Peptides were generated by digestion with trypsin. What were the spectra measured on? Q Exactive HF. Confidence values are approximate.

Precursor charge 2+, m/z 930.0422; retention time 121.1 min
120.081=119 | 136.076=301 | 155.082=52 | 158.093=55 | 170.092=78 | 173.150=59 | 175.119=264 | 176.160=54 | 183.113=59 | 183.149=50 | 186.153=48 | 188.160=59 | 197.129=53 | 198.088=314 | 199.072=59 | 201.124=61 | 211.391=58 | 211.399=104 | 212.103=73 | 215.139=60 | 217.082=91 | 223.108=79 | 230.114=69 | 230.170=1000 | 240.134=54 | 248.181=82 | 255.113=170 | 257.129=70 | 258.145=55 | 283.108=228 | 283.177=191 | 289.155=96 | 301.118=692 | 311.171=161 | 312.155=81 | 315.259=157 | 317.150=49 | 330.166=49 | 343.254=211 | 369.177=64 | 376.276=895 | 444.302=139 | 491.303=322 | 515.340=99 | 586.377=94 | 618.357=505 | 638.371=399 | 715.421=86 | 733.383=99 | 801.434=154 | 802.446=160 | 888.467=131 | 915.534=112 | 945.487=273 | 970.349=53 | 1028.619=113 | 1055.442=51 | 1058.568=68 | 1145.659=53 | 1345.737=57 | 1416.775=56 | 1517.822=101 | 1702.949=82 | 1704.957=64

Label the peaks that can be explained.
| m/z | ion |
|---|---|
| 175.119 | y1 +R |
| 618.357 | y6 |
| 343.254 | b1 +(tmt)-L |
| 444.302 | b2 +T |
| 515.340 | b3 +A |
| 586.377 | b4 +A |
| 715.421 | b5 +E |
| 802.446 | b6 +S |
| 915.534 | b7 +L |
| 1028.619 | b8 +L |
| 158.093 | y1-NH3 |
| 315.259 | a1 |
| 240.134 | internal GSI-H2O |
| 258.145 | internal GSI |
| 312.155 | internal ESL-H2O |
| 330.166 | internal ESL |
| 230.170 | cleaved tag |

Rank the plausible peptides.
(tmt)-LTAAESLLVNGSISVR
Est. probability: 0.99

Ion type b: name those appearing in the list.
b1, b2, b3, b4, b5, b6, b7 and b8.

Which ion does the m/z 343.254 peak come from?
For m/z 343.254, the assignment is b1: the first residue (L), charge 1+.